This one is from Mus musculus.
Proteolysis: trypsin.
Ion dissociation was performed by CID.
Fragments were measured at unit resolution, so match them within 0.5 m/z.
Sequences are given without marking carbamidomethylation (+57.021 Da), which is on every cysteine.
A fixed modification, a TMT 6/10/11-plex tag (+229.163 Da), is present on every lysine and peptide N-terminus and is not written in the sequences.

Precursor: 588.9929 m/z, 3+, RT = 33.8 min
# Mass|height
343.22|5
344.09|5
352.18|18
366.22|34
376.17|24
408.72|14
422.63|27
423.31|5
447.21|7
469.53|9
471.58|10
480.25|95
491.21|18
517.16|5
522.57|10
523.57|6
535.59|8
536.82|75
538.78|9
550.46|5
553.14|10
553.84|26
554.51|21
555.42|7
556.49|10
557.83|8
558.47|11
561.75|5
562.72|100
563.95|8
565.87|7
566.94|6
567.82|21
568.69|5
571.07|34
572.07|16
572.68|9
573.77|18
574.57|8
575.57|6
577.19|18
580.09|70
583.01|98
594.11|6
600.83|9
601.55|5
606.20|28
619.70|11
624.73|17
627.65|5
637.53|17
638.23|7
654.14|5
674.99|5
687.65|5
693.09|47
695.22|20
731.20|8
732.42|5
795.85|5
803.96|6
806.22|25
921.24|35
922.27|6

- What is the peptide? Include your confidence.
  HLNHLDISDDK (0.99)

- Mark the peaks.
  366.22 [b4^2+], 376.17 [y1], 422.63 [b5^2+], 480.25 [b2 or b6^2+], 491.21 [y2], 536.82 [b7^2+], 577.19 [b3-17 or y8-18^2+], 580.09 [b8^2+], 583.01 [prec-18^3+], 594.11 [b3], 606.20 [y3], 693.09 [y4], 695.22 [b10^2+], 731.20 [b4], 806.22 [y5], 921.24 [y6], 922.27 [y6 13C]

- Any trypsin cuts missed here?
  It has none.

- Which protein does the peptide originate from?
  Protein zyg-11 homolog B (Zyg11b, Q3UFS0), residues 238 to 248.

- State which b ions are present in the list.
  b3, b4, b5, b7, b8 and b10.

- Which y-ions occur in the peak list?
  y1, y2, y3, y4, y5 and y6.